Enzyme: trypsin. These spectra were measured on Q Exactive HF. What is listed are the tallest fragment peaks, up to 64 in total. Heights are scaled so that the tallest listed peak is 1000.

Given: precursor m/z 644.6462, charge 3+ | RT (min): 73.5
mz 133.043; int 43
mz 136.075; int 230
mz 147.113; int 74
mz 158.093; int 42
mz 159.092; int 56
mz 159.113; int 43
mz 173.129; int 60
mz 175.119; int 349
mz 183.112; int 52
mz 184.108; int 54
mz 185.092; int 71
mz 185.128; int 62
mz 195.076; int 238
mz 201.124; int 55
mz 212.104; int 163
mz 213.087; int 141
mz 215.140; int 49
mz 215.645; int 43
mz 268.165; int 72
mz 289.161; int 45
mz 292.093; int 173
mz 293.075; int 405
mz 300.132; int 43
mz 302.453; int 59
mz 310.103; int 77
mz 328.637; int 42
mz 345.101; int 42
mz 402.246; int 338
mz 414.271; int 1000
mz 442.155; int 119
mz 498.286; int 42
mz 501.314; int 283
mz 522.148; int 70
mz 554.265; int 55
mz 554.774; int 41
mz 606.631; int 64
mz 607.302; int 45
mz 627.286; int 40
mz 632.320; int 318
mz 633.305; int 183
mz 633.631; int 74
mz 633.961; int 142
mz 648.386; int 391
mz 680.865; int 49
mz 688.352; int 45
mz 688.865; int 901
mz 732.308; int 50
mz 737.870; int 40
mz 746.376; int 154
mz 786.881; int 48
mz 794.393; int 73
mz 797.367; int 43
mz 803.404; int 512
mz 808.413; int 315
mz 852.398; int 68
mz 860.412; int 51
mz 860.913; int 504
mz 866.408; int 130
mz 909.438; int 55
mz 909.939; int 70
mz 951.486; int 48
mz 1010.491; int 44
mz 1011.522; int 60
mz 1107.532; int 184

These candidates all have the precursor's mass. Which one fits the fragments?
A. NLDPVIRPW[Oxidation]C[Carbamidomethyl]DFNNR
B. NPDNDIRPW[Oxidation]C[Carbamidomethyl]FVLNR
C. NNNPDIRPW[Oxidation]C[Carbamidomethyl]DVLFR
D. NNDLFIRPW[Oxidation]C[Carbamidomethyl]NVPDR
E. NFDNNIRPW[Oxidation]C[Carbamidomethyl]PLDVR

B, i.e. NPDNDIRPW[Oxidation]C[Carbamidomethyl]FVLNR.

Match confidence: highly likely, 90%
Peak annotations: [(175.119, "y1"), (289.161, "y2"), (402.246, "y3"), (501.314, "y4"), (648.386, "y5"), (808.413, "y6"), (1010.491, "y7"), (1107.532, "y8"), (554.265, "y8²⁺"), (632.320, "y9²⁺"), (688.865, "y10²⁺"), (746.376, "y11²⁺"), (803.404, "y12²⁺"), (860.913, "y13²⁺"), (909.438, "y14²⁺"), (606.631, "y14³⁺"), (212.104, "b2"), (158.093, "y1-NH3"), (737.870, "y11-NH3²⁺"), (794.393, "y12-H2O²⁺"), (852.398, "y13-NH3²⁺"), (195.076, "b2-NH3"), (310.103, "b3-NH3"), (184.108, "a2"), (185.092, "internal PD-CO"), (213.087, "internal PD"), (300.132, "internal PW[Oxidation]"), (345.101, "internal DND"), (442.155, "internal PDND"), (133.043, "immonium C(cam)"), (159.092, "immonium W"), (909.939, "y14²⁺+i")]